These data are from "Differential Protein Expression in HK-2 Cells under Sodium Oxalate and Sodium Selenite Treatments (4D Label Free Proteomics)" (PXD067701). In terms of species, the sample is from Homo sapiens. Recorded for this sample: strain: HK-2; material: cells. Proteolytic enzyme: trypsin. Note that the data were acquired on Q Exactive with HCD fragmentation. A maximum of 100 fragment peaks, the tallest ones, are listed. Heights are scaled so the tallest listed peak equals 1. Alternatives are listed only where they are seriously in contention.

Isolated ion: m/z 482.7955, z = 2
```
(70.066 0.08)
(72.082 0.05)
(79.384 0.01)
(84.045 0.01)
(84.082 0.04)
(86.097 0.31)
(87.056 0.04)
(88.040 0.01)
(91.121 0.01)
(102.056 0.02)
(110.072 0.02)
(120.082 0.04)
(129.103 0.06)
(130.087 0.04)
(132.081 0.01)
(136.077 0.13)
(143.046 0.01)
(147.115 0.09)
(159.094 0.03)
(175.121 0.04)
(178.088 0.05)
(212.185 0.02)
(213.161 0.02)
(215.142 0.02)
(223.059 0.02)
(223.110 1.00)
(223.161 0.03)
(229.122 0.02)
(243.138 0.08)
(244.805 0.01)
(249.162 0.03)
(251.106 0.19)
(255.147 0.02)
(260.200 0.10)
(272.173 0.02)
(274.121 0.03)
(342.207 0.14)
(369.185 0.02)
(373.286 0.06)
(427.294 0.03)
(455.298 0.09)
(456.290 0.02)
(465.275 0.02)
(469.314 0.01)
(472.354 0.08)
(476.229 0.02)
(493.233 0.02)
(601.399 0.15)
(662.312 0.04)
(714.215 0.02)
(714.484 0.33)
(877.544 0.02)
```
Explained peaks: 147.115 -> y1 | 260.200 -> y2 | 373.286 -> y3 | 472.354 -> y4 | 601.399 -> y5 | 714.484 -> y6 | 877.544 -> y7 | 251.106 -> b2 | 493.233 -> b4 | 129.103 -> y1-H2O | 130.087 -> y1-NH3 | 223.110 -> a2 | 213.161 -> int. VL | 215.142 -> int. LE-CO | 229.122 -> int. EV | 243.138 -> int. LE | 342.207 -> int. LEV | 72.082 -> imm V | 84.045 -> imm E-H2O | 84.082 -> imm K-NH3 | 86.097 -> imm L/I | 102.056 -> imm E | 136.077 -> imm Y
Potential peptides:
- SYLEVLLK, high
Mods: none
Formula: C46H77N9O13
Calculated mass: 963.5641 Da
Error: +12.8 ppm
Share of listed intensity explained: 79%
Backbone bonds with an ion: 7 of 7
Protein match: Protein disulfide-isomerase A6 (PDIA6, Q15084)
Protein's organism: Homo sapiens
Specificity: one end was not made by the enzyme